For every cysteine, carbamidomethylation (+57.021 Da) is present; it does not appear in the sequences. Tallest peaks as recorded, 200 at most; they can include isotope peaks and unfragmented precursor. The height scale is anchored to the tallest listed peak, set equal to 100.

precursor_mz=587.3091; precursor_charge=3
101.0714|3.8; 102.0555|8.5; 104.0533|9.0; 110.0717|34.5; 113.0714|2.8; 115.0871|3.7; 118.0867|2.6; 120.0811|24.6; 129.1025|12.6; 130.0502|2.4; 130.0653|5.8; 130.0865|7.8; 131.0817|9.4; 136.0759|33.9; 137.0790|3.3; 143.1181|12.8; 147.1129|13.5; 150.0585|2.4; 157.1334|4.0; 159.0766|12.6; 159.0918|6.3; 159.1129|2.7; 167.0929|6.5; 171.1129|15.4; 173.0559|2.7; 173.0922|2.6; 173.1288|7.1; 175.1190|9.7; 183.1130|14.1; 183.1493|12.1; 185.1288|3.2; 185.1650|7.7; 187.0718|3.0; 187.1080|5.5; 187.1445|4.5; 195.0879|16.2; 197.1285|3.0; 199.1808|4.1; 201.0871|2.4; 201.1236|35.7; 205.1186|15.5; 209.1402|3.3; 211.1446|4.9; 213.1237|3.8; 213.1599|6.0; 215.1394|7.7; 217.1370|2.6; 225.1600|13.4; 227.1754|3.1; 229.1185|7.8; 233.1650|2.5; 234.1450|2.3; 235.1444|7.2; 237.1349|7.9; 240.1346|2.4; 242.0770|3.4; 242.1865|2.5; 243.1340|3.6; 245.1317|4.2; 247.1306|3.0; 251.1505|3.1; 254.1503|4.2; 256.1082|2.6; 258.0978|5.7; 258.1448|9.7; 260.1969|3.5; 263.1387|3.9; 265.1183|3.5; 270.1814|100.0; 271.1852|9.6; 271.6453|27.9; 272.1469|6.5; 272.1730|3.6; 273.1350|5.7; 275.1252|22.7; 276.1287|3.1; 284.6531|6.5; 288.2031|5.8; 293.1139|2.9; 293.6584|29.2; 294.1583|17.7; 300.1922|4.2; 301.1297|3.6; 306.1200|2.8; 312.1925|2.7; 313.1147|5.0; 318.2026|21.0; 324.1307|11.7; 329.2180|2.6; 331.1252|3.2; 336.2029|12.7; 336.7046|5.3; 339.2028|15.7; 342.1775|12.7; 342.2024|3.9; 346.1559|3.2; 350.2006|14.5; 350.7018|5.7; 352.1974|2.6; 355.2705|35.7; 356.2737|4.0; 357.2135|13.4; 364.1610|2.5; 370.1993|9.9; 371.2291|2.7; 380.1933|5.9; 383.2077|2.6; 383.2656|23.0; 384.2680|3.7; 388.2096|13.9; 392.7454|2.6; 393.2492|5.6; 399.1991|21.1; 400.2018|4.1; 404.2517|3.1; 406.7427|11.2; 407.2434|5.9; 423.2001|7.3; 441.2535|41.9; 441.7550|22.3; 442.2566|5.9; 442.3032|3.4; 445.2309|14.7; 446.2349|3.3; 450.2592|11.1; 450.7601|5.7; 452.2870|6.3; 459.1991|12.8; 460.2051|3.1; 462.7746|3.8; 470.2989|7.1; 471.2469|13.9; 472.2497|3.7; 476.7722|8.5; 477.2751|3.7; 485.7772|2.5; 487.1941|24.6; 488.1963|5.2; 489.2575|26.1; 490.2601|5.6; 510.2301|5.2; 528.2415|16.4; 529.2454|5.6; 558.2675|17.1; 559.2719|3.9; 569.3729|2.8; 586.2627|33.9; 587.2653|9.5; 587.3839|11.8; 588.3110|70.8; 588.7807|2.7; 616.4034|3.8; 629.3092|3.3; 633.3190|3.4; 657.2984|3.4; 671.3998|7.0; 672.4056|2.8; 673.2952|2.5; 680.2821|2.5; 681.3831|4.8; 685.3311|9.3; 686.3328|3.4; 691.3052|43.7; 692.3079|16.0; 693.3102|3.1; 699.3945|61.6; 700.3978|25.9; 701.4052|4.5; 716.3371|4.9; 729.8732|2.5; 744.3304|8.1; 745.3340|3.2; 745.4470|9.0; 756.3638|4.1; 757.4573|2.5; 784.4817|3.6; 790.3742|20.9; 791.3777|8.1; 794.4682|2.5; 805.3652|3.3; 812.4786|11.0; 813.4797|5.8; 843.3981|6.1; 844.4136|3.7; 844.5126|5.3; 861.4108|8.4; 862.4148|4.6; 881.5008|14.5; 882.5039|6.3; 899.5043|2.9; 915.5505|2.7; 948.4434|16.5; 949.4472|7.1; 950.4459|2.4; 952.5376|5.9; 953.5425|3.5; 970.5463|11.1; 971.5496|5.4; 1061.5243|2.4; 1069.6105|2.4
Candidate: HHITPLLSAVYEGHVS
Estimated probability: 99%
Error: +0.1 ppm | Backbone bonds with an ion: 13 of 15 | Observed mass: 1758.905 Da
Ions assigned: {"102.0555": "imm E", "110.0717": "imm H", "131.0817": "int(SA-CO)", "136.0759": "imm Y", "137.0790": "imm Y isotope", "143.1181": "int(AV-CO)", "159.0766": "int(SA)", "167.0929": "int(GH-CO)", "171.1129": "int(AV)", "173.1288": "int(LS-CO)", "183.1130": "int(LS-H2O)", "183.1493": "int(PL-CO)", "187.0718": "int(EG)", "187.1080": "y(2)-H2O", "187.1445": "int(IT-CO)", "195.0879": "int(GH)", "197.1285": "int(IT-H2O)", "199.1808": "int(LL-CO)", "201.1236": "int(LS)", "205.1186": "y(2)", "209.1402": "int(HV-CO)", "211.1446": "int(PL)", "215.1394": "int(IT)", "227.1754": "int(LL)", "235.1444": "int(VY-CO)", "237.1349": "int(HV)", "240.1346": "int(SAV-H2O)", "245.1317": "b(4)^2+", "247.1306": "a(2)", "251.1505": "int(HI)", "258.1448": "int(SAV)", "263.1387": "int(VY)", "265.1183": "int(YE-CO)", "275.1252": "b(2)", "276.1287": "b(2) isotope", "284.6531": "b(5)-H2O^2+", "293.1139": "int(YE)", "293.6584": "b(5)^2+", "294.1583": "int(GHV)", "306.1200": "int(EGH-H2O)", "312.1925": "int(ITP)", "324.1307": "int(EGH)", "342.1775": "y(3)", "346.1559": "y(6)^2+", "350.2006": "b(6)^2+", "350.7018": "b(6)^2+ isotope", "352.1974": "int(HIT)", "370.1993": "b(3)-H2O", "371.2291": "int(LSAV)", "388.2096": "b(3)", "399.1991": "y(4)", "400.2018": "y(4) isotope", "406.7427": "b(7)^2+", "407.2434": "b(7)^2+ isotope", "423.2001": "int(EGHV)", "441.2535": "b(8)-H2O^2+", "441.7550": "b(8)-H2O^2+ isotope", "442.2566": "b(8)-H2O^2+ 2nd isotope", "450.2592": "b(8)^2+", "450.7601": "b(8)^2+ isotope", "471.2469": "b(4)-H2O", "472.2497": "b(4)-H2O isotope", "476.7722": "b(9)-H2O^2+", "477.2751": "b(9)-H2O^2+ isotope", "485.7772": "b(9)^2+", "487.1941": "int(YEGH)", "488.1963": "int(YEGH) isotope", "489.2575": "b(4)", "490.2601": "b(4) isotope", "510.2301": "y(5)-H2O", "528.2415": "y(5)", "529.2454": "y(5) isotope", "671.3998": "a(6)", "672.4056": "a(6) isotope", "673.2952": "y(6)-H2O", "681.3831": "b(6)-H2O", "691.3052": "y(6)", "692.3079": "y(6) isotope", "693.3102": "y(6) 2nd isotope", "699.3945": "b(6)", "700.3978": "b(6) isotope", "701.4052": "b(6) 2nd isotope", "784.4817": "a(7)", "790.3742": "y(7)", "791.3777": "y(7) isotope", "794.4682": "b(7)-H2O", "812.4786": "b(7)", "813.4797": "b(7) isotope", "843.3981": "y(8)-H2O", "861.4108": "y(8)", "862.4148": "y(8) isotope", "881.5008": "b(8)-H2O", "882.5039": "b(8)-H2O isotope", "899.5043": "b(8)", "948.4434": "y(9)", "949.4472": "y(9) isotope", "950.4459": "y(9) 2nd isotope", "952.5376": "b(9)-H2O", "953.5425": "b(9)-H2O isotope", "970.5463": "b(9)", "971.5496": "b(9) isotope", "1061.5243": "y(10)", "1069.6105": "b(10)"}

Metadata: This one is from Homo sapiens. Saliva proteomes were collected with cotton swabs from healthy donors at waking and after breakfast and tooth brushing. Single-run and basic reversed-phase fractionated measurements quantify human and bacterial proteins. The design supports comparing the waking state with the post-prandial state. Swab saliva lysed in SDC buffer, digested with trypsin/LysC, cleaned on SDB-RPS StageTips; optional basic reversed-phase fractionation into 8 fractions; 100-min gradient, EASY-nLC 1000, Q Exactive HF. Recorded for this sample: material: saliva; clinical group: healthy; fraction: 4. Fragmentation technique: HCD.